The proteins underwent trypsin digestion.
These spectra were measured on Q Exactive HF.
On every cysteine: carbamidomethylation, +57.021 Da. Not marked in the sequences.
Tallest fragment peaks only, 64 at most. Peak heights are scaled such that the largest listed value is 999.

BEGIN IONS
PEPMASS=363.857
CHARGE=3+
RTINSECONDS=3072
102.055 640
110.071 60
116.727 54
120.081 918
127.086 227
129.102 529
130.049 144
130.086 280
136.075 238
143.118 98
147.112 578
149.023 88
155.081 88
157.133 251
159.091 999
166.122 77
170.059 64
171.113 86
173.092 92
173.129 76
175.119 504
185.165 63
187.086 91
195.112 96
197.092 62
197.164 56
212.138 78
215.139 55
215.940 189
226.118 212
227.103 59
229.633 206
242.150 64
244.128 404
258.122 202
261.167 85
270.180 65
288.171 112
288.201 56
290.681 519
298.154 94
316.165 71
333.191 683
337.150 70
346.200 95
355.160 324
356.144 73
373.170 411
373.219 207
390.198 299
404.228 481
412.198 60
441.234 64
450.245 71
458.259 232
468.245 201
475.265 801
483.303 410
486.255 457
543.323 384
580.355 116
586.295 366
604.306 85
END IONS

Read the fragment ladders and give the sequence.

With m/z 363.857 and charge 3+, the precursor has a neutral mass of 1088.549 Da.

We read the y series from the C-terminus, starting from water plus a proton (19.018):
y1 147.112: +128.094 = K
y2 333.191: +186.079 = W
y3 404.228: +71.037 = A
y4 475.265: +71.037 = A
y5 604.306: +129.041 = E
From the final y ion to the whole peptide (MH+): 485.25 = a stretch that the mass alone does not identify

b series, reading in from the N-terminus, initial value a proton (1.007):
b2 244.128: +243.121 = maybe D + K, or G + W, or R + S; order not shown
b3 373.170: +129.042 = E
b4 486.255: +113.085 = L/I

So far the sequence reads <gap 243.121>ELEAAWK, with masses in place of the unread parts. L = Leu or Ile.

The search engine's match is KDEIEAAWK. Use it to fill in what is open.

KD accounts for the 243.121 gap (calc. 243.122).
The peptide's calculated mass is 1088.550 Da.

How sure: 99%
Ion assignments: 102.055 = immonium E, 129.102 = y1-18, 130.086 = y1-17, 147.112 = y1, 159.091 = immonium W, 187.086 = b3(2+), 226.118 = b2-18, 227.103 = b2-17, 244.128 = b2, 258.122 = int(AW), 316.165 = y2-17, 333.191 = y2, 355.160 = b3-18, 356.144 = b3-17, 373.170 = b3, 404.228 = y3, 458.259 = a4, 468.245 = b4-18, 475.265 = y4, 486.255 = b4, 586.295 = y5-18, 604.306 = y5